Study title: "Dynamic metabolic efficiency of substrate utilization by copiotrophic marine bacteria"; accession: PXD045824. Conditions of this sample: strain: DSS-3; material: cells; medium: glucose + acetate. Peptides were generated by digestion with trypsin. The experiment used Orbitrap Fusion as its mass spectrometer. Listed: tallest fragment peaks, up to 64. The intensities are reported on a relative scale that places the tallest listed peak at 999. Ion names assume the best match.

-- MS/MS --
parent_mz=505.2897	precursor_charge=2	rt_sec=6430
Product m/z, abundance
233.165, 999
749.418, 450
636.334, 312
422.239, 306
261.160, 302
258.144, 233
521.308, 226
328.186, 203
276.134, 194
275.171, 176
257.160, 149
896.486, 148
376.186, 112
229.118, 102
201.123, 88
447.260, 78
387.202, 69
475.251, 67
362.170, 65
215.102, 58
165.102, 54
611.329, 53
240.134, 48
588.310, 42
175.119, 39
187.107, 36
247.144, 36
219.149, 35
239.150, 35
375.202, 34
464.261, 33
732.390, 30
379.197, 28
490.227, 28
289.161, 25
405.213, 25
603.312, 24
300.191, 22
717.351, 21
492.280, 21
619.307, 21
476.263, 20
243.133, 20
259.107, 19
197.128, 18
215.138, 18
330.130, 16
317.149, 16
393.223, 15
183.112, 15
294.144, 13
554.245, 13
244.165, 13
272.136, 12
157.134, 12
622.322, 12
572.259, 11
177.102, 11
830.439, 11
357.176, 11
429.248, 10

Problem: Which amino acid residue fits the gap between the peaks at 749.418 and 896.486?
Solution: Between the peaks lies a gap of 147.068, matching phenylalanine (F), for which the residue mass is 147.068.

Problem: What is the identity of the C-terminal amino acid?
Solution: Lysine, symbol K.

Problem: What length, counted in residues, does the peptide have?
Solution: 8 amino acid residues.

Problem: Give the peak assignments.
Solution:
* 187.107 = int DV-CO
* 201.123 = int ID-CO
* 215.102 = int DV
* 219.149 = int VF-CO
* 229.118 = int ID
* 233.165 = a2+
* 247.144 = int VF
* 257.160 = y2-H2O+
* 258.144 = y2-NH3+
* 261.160 = b2+
* 275.171 = y2+
* 276.134 = int FQ
* 328.186 = int IDV
* 362.170 = int DVF
* 375.202 = int VFQ
* 376.186 = int FID
* 405.213 = y3-NH3+
* 422.239 = y3+
* 475.251 = int FIDV
* 490.227 = int DVFQ
* 521.308 = y4+
* 619.307 = y5-NH3+
* 636.334 = y5+
* 732.390 = y6-NH3+
* 749.418 = y6+
* 896.486 = y7+

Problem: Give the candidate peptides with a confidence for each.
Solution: LFIDVFQK - 0.99

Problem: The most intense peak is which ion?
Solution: Ion a2+ is the peak at m/z 233.165: the first 2 residues (LF), charge 1+, minus CO.